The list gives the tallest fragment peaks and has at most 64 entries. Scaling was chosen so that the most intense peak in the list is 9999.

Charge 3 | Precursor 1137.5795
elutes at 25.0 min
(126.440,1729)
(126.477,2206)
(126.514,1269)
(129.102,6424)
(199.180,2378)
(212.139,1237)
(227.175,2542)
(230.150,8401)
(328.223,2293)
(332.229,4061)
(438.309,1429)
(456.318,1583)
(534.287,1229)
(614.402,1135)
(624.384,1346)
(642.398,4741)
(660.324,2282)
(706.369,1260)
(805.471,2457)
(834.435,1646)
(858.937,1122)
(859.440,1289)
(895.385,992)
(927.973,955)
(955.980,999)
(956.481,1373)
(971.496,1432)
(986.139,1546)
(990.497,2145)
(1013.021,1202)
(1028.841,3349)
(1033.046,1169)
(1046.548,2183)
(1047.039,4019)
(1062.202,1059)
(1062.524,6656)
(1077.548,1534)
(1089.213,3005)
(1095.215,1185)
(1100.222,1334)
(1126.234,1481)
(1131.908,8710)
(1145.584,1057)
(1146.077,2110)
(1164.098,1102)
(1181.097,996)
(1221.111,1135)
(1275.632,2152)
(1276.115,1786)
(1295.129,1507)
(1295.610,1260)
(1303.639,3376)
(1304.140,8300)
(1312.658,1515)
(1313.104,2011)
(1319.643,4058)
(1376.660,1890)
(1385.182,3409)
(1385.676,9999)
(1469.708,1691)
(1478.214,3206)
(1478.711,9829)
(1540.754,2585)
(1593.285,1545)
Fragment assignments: 332.229: y3 | 534.287: y5 | 706.369: y7 | 834.435: y8 | 971.496: y9 | 1319.643: y12 | 660.324: y12++ | 858.937: y16++ | 955.980: y18++ | 1145.584: y21++ | 1181.097: y22++ | 1303.639: y25++ | 1385.182: y26++ | 1478.214: y27++ | 227.175: b2 | 328.223: b3 | 456.318: b4 | 642.398: b5 | 805.471: b6 | 1046.548: b19++ | 129.102: y1-H2O | 1295.129: y25-NH3++ | 1376.660: y26-NH3++ | 1469.708: y27-NH3++ | 438.309: b4-H2O | 624.384: b5-H2O | 1540.754: b14-NH3 | 199.180: a2 | 614.402: a5 | 1131.908: prec-NH3+++ | 212.139: internal TK-H2O | 230.150: internal TK | 859.440: y16++ iso1 | 956.481: y18++ iso1 | 1146.077: y21++ iso1 | 1304.140: y25++ iso1 | 1385.676: y26++ iso1 | 1478.711: y27++ iso1
Rank 1: LLTKWYGGMAHELGHGLNLPHNHQTASDGKK, very high
Formula: C151H232N46O43S
Theoretical neutral mass: 3409.7102 Da
Precursor mass error: +1.9 ppm
Backbone bonds with an ion: 15 of 30
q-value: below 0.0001
From protein: Peptidase M43 pregnancy-associated plasma-A domain-containing protein (Amuc_1119, B2UR60)
Protein's organism: Akkermansia muciniphila
Observed mass: 3409.717 Da

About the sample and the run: Source organism: Akkermansia muciniphila ATCC BAA-835. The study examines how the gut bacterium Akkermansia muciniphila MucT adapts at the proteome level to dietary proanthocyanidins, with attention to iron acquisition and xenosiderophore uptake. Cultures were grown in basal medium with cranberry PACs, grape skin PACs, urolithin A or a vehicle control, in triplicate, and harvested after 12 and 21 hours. Sample conditions: strain: MucT (ATCC BAA-835); material: cells; medium: basal medium; treatment: vehicle control; time: 21 h. The proteins had been digested by trypsin. The instrument was Orbitrap Exploris 480, and the fragmentation method was HCD.